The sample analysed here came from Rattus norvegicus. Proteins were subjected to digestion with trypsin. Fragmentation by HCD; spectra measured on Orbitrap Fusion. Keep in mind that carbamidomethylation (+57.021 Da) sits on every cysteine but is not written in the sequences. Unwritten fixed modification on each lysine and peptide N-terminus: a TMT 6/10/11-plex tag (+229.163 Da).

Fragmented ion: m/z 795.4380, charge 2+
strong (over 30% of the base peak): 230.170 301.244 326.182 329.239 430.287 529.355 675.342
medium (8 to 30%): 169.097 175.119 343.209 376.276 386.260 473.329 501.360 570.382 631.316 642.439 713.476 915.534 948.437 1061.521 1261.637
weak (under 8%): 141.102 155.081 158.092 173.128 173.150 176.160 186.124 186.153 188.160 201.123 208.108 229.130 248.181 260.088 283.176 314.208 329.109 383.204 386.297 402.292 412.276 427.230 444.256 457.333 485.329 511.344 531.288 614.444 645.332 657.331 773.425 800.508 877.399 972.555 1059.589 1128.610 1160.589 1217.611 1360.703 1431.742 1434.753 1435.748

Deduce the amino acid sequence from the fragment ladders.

With a charge of 2+, the precursor at m/z 795.4380 amounts to 1588.861 Da as a neutral molecule.

y series, read from the C-terminus, starting from water plus a proton (19.018):
y1 175.119: +156.101 = R
y3 343.209: +168.090 = maybe A + P; order not shown
y4 444.256: +101.047 = T
y5 531.288: +87.032 = S
y7 675.342: +144.054 = maybe G + S; order not shown
y9 877.399: +202.057 = maybe D + S; order not shown
y10 948.437: +71.038 = A
y11 1061.521: +113.084 = L/I
y12 1160.589: +99.068 = V
y13 1261.637: +101.048 = T
Whole peptide (MH+) minus the last y ion: 328.23 = V with the terminal +229.16

b ladder as read from the N-terminus, with a proton (1.007) as the base:
b1 329.239: +328.232 = V with the terminal +229.16
b2 430.287: +101.048 = T
b3 529.355: +99.068 = V
b4 642.439: +113.084 = L/I
b5 713.476: +71.037 = A
b6 800.508: +87.032 = S
b7 915.534: +115.026 = D
b8 972.555: +57.021 = G
b9 1059.589: +87.034 = S

Combined: VTVLASDGSST[168.090 Da]R. These steps give only the mass of each gap. Mass does not tell L from I, so L stands for either.

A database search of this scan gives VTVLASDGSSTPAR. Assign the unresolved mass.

PA accounts for the 168.090 gap (calc. 168.090).
Peptide mass: 1588.862 Da (calculated).

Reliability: high
Peaks accounted for:
141.10	PA-CO internal
158.09	y1-NH3
169.10	PA internal
173.13	TV-CO internal
175.12	y1
201.12	TV internal
229.13	y2-NH3
230.17	intact tag
260.09	SDG internal
301.24	a1
314.21	TVL internal
326.18	y3-NH3
329.24	b1
343.21	y3
402.29	a2
412.28	b2-H2O
427.23	y4-NH3
430.29	b2
444.26	y4
501.36	a3
511.34	b3-H2O
529.36	b3
531.29	y5
614.44	a4
642.44	b4
657.33	y7-H2O
675.34	y7
713.48	b5
800.51	b6
877.40	y9
915.53	b7
948.44	y10
972.56	b8
1059.59	b9
1061.52	y11
1128.61	b10-H2O
1160.59	y12
1261.64	y13